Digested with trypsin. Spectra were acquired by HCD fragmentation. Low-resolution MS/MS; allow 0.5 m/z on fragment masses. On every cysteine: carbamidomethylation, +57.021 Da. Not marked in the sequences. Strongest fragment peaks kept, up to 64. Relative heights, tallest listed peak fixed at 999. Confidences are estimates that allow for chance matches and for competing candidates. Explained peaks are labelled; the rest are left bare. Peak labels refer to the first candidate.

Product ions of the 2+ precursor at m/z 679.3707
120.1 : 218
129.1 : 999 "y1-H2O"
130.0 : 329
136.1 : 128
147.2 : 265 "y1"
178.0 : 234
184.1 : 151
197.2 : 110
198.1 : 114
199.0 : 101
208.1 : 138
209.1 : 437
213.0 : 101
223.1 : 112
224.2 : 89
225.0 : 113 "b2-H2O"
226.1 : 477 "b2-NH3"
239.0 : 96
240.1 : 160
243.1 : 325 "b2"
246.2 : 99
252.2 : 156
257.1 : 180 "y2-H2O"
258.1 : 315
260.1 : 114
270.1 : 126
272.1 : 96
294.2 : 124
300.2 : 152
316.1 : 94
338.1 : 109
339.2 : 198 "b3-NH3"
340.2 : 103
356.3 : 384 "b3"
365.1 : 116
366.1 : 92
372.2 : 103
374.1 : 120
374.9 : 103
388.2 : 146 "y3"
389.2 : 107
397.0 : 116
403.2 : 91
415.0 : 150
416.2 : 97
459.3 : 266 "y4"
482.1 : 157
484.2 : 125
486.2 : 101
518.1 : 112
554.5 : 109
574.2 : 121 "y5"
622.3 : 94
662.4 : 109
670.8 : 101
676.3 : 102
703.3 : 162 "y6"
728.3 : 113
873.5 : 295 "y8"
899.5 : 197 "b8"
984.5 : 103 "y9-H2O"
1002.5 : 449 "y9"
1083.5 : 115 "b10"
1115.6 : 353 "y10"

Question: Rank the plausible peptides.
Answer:
#1 NKLEGLEDALQK, fairly confident

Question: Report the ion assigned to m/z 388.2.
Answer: m/z 388.2 is assigned as y3, that is, the last 3 residues (LQK), charge 1+.

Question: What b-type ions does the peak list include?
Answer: b2, b3, b8 and b10.

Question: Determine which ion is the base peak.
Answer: It is y1-H2O at m/z 129.1: the last residue (K), charge 1+ after loss of water.